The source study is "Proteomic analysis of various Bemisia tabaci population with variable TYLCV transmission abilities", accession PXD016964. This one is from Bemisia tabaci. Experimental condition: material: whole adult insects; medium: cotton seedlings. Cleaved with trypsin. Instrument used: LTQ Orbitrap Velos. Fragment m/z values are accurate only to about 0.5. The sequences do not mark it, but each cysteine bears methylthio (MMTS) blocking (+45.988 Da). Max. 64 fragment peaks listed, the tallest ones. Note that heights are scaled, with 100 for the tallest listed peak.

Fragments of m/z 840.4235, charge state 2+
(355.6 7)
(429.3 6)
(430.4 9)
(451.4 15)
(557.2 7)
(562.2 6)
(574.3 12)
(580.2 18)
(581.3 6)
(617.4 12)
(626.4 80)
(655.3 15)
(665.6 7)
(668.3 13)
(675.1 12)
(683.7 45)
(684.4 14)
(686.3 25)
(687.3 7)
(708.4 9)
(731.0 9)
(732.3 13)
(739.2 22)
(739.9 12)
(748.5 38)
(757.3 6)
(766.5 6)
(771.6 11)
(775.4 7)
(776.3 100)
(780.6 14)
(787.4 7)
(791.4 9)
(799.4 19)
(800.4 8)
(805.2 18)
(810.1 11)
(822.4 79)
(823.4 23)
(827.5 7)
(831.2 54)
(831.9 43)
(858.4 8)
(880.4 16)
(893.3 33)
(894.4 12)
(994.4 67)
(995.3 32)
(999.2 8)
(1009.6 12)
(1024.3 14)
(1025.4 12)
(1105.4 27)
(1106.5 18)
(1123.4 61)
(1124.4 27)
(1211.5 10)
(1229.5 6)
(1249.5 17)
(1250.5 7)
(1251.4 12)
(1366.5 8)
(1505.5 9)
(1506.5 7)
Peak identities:
mz,ion
451.4,y3 +FER
580.2,y4 +E
708.4,y5 +K
822.4,y6 +N
893.3,y7 +A
994.4,y8 +T
1123.4,y9 +E
1251.4,y10 +K
626.4,y10^2+
1366.5,y11 +D
683.7,y11^2+
748.5,y12^2+ +E
429.3,b4
557.2,b5 +K
686.3,b6 +E
787.4,b7 +T
858.4,b8 +A
1229.5,b11 +NKE
1505.5,b13 +FE
1105.4,y9-18
617.4,y10-18^2+
668.3,b6-18
1211.5,b11-18
805.2,y13^2+ or y6-17
831.2,prec-18^2+
581.3,y4 isotope
687.3,b6 isotope
823.4,y6 isotope
894.4,y7 isotope
995.3,y8 isotope
1106.5,y9-18 isotope
1124.4,y9 isotope
1506.5,b13 isotope
Ranked matches:
1) AIEDKETANKEFER - 0.90
Mods: none
Chemical formula: C71H114N20O27
Share of listed intensity explained: 63%
Protein match: Uncharacterized protein (BEMITA_LOCUS10834, A0A9P0AFZ0)
Position in protein: 757-770
Protein's organism: Bemisia tabaci
Neutral mass: 1678.832 Da
Order not shown by the fragments: A1-I2, F12-E13